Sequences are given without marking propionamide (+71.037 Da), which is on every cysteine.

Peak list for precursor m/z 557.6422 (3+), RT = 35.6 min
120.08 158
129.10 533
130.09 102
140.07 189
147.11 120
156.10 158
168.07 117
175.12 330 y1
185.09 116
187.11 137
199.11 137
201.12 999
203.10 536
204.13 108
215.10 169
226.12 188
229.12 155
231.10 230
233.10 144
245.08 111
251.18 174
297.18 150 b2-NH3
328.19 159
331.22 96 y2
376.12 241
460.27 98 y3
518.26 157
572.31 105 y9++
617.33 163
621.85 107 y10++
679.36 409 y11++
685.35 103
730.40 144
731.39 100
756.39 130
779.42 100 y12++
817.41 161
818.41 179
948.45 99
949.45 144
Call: LK(lac)DVLLQVDDERR (more likely than not)

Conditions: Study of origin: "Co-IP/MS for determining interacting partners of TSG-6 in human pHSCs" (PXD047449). The sample was prepared from Homo sapiens. Proteins were subjected to digestion with trypsin. Recorded with HCD fragmentation (instrument: Orbitrap Fusion).